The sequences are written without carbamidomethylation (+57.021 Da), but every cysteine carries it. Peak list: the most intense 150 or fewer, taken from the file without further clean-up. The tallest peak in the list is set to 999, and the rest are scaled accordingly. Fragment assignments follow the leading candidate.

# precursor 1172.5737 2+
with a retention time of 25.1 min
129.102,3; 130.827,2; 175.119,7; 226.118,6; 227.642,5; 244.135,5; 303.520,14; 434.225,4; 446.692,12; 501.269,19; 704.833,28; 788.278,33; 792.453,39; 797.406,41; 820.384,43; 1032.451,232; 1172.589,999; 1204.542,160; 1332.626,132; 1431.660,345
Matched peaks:
mz,ion
175.119,y1
820.384,y7
1032.451,y9
1204.542,y11
1332.626,y12
1431.660,y13
Candidate peptides: {"NNKGSVEAIVQATPDEVSSENR": "high"}
Elemental formula: C95H158N30O39
Calculated mass: 2343.1302 Da
Mass error: +1.1 ppm
Intensity explained: 43%
Protein's organism: Chlamydomonas reinhardtii
Neutral mass: 2343.133 Da
Residues whose order the peaks leave open: N1-I9, A12-T13, P14-D15, E16-N21

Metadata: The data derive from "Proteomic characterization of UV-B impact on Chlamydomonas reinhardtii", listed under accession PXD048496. Organism: Chlamydomonas reinhardtii. The sample: material: cells, membrane-enriched pellet; treatment: control (UV-B blocked); time: 16 h; medium: High Salt Medium. Proteolysis: trypsin. Instrument = Q Exactive HF.